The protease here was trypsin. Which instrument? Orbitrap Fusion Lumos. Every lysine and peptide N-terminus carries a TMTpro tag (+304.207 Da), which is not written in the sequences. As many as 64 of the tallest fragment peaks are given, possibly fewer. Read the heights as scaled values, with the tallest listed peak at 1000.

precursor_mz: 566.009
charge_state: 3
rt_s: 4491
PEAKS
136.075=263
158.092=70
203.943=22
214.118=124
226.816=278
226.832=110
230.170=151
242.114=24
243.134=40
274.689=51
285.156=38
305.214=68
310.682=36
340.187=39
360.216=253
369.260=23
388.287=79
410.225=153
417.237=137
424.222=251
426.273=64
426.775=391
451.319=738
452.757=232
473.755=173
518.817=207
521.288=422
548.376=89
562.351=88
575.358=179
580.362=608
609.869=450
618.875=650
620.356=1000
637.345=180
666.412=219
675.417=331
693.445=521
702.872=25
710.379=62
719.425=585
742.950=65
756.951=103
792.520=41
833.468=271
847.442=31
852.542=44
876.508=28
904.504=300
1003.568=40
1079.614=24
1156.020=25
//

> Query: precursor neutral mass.
Subtract 1.00728 from the m/z and multiply the result by 3: 1695.005 Da.

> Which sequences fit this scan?
TDVVNAVLEK [0.99]

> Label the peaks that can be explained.
y1 451.319
y2 580.362
y3 693.445
y4 792.520
b2 521.288
b3 620.356
b4 719.425
b5 833.468
b6 904.504
b7 1003.568
y2-H2O 562.351
a6 876.508
int VN 214.118
int LE 243.134
int VNA 285.156
cleaved tag 305.214

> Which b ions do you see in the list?
b2, b3, b4, b5, b6 and b7.

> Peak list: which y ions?
y1, y2, y3 and y4.

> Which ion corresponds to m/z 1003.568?
Peak m/z 1003.568 -> b7: the first 7 residues (TDVVNAV), charge 1+.